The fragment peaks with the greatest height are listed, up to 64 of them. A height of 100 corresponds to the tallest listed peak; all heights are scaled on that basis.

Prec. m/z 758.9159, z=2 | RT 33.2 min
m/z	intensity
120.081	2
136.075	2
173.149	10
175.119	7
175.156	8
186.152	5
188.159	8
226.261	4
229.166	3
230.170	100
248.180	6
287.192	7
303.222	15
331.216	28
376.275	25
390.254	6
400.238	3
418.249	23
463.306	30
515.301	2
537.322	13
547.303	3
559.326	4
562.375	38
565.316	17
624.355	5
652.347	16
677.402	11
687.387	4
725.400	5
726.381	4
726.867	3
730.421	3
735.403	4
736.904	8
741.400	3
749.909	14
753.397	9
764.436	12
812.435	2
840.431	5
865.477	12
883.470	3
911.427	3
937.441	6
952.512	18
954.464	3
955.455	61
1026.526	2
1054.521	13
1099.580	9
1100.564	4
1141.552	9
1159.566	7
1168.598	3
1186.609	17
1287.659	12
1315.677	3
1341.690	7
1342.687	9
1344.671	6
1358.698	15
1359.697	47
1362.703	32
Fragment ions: 376.275 (y1), 463.306 (y2), 562.375 (y3), 677.402 (y4), 764.436 (y5), 865.477 (y6), 952.512 (y7), 1099.580 (y8), 1186.609 (y9), 331.216 (b1), 418.249 (b2), 565.316 (b3), 652.347 (b4), 753.397 (b5), 840.431 (b6), 955.455 (b7), 1054.521 (b8), 1141.552 (b9), 1168.598 (y9-18), 400.238 (b2-18), 547.303 (b3-18), 937.441 (b7-18), 303.222 (a1), 390.254 (a2), 537.322 (a3), 624.355 (a4), 725.400 (a5), 812.435 (a6), 1026.526 (a8), 749.909 (precursor-18(2+)), 120.081 (immonium F), 230.170 (tag ion)
Putative peptide: [+229.1629]-TSFSTSDVSK[+229.1629], probability 99%
Formula: C60[13C]8H111N13[15N]2O23
Calculated mass: 1515.8186 Da
Share of listed intensity explained: 68%
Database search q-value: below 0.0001
Taxon: Homo sapiens
Neutral mass: 1515.817 Da

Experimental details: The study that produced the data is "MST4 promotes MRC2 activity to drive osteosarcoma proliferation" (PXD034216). The sample material stems from Homo sapiens. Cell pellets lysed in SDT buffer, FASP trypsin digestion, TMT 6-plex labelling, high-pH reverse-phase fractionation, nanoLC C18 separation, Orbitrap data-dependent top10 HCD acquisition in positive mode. Recorded for this sample: strain: SaOS-2; material: osteosarcoma cells; tmt mix: MST4 overexpression and empty vector control, three replicates each. Proteins were digested with trypsin. Instrument = Orbitrap Fusion; fragmentation = HCD.